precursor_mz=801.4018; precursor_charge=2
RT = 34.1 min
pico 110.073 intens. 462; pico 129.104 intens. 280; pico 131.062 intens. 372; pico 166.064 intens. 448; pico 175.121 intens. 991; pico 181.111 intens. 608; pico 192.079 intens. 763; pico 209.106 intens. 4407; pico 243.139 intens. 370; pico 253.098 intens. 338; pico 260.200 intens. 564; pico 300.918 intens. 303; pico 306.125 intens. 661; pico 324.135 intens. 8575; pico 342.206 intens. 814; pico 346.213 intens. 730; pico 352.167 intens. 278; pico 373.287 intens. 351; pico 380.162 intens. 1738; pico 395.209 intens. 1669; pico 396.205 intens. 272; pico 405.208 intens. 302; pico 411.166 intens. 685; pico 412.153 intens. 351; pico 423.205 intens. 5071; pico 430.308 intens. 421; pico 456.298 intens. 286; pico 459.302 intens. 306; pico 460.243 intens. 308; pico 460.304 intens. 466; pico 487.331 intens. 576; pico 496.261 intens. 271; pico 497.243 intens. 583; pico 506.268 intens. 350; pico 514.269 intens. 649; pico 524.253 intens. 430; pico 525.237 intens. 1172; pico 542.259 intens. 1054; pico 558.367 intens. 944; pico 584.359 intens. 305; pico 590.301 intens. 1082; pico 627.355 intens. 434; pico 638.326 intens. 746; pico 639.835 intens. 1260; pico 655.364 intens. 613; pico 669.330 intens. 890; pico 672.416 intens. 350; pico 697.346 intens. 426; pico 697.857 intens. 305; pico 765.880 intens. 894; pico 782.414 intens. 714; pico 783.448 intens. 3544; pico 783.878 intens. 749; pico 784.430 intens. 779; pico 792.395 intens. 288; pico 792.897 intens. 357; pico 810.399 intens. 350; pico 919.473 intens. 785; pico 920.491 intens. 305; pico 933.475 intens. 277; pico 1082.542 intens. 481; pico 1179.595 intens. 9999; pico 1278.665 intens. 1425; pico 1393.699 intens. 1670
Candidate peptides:
1. AHDVPYHIYTTER	confident
PTMs: none | Bonds covered: 10 of 12 | Source protein: Cof-type HAD-IIB family hydrolase (BTBSAS_90003, A0A1D2LPH8) | Protein positions: 102-114 | Taxon: Brochothrix thermosphacta | Observed mass: 1600.789 Da | Order taken from the database: T10-E12
Peak annotations: {"immonium H": 110.073, "y1": 175.121, "a2": 181.111, "b2": 209.106, "internal HD": 253.098, "b3-H2O": 306.125, "b3": 324.135, "internal HDV": 352.167, "a4": 395.209, "b4": 423.205, "y7^2": 460.243, "y4": 506.268, "y9^2": 590.301, "y10^2": 639.835, "y5": 669.330, "y11^2": 697.346, "y12^2": 765.880, "y6": 782.414, "precursor-H2O^2": 792.395, "precursor-H2O^2 isotope": 792.897, "y7": 919.473, "b8": 933.475, "y8": 1082.542, "y9": 1179.595, "y10": 1278.665, "y11": 1393.699}

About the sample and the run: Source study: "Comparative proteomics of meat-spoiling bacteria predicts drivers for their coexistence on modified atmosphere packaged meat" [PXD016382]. Recorded for this sample: material: bacterial cells; medium: meat simulation medium; time: exponential growth phase. Protein cleavage by trypsin. Fragmentation by HCD; spectra measured on Q Exactive HF-X.